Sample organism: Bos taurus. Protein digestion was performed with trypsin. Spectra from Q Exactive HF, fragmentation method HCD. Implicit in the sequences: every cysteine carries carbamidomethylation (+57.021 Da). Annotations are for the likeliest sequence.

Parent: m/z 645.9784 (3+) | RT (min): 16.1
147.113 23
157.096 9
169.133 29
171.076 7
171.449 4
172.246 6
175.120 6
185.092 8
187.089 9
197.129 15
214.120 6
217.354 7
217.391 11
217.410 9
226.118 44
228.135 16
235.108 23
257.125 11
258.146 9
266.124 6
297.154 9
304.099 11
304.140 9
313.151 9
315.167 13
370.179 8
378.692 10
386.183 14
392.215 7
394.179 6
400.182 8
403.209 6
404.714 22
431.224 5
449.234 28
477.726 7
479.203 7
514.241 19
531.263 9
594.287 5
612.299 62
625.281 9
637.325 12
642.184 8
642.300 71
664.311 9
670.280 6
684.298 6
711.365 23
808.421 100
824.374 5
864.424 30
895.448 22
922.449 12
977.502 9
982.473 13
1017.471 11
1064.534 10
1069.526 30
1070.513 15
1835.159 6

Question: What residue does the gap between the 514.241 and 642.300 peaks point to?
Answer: The residue matching the gap of 128.059 is glutamine (Q), residue mass 128.059.

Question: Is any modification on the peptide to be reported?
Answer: None to report.

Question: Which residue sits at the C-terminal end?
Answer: Residue: lysine (K).

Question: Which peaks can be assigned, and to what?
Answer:
  147.113 y1 +K
  392.215 y4 +SSA
  449.234 y5 +G
  612.299 y6 +Y
  711.365 y7 +V
  808.421 y8 +P
  404.714 y8++
  895.448 y9 +S
  1069.526 y11 +SS
  386.183 b3 +FTH
  514.241 b4 +Q
  642.300 b5 +Q
  370.179 b6++ +P
  477.726 b8++ +QS
  431.224 y5-H2O
  594.287 y6-H2O
  157.096 internal SP-CO
  169.133 internal PV-CO
  185.092 internal SP
  197.129 internal PV
  226.118 internal QP
  257.125 internal QQ
  266.124 internal HQ
  313.151 internal PQS
  400.182 internal PQSS

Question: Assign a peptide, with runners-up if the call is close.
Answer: FTHQQPQSSSPVYGSSAK, probability 0.99

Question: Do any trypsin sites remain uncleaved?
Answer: It has none.

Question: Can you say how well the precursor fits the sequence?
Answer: Calculated m/z: 645.9780; error: +0.6 ppm.